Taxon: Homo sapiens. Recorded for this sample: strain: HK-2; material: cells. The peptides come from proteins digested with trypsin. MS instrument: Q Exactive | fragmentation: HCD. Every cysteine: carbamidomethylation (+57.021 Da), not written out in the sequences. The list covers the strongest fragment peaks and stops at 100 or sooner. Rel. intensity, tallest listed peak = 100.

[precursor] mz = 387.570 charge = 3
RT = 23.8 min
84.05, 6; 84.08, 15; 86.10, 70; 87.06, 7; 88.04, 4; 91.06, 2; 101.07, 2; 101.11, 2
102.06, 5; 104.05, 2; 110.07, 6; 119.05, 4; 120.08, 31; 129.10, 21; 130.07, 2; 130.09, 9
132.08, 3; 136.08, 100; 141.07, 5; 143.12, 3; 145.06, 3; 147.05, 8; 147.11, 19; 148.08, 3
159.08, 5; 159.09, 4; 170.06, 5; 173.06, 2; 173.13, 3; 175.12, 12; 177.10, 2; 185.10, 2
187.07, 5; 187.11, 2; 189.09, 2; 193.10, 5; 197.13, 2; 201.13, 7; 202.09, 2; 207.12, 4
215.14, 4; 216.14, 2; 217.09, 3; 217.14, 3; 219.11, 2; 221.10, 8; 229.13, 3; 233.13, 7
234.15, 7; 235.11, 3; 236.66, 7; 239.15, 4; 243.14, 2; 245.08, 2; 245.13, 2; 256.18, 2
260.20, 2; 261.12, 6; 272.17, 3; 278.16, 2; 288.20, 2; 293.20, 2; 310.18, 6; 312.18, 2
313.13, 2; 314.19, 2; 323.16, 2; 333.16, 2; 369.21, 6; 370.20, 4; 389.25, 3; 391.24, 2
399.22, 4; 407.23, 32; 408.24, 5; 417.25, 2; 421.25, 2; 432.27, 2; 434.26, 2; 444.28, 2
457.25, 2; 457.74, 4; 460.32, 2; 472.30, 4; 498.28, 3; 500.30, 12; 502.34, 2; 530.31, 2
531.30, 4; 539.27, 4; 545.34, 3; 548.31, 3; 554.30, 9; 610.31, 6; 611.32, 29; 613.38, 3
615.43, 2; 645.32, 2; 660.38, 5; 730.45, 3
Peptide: VRPFLNSISK
Estimated confidence: strong
Mods: none
Molecular formula: C53H89N15O14
Calculated mass: 1159.6713 Da
Share of listed intensity explained: 33%
Cleavages seen: 6 of 9
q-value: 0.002
Source protein: 26S proteasome non-ATPase regulatory subunit 11 (PSMD11, O00231)
Observed mass: 1159.688 Da
Fragment matches: immonium K-NH3 84.08 | immonium L/I 86.10 | immonium N 87.06 | immonium K 101.11 | immonium F 120.08 | y1-H2O+ 129.10 | y1-NH3+ 130.09 | y1+ 147.11 | y2-H2O+ 216.14 | y2+ 234.15 | b2-NH3+ 239.15 | b2+ 256.18 | b7-NH3++ 399.22 | y4+ 434.26 | a4+ 472.30 | b4+ 500.30 | y5+ 548.31 | b5+ 613.38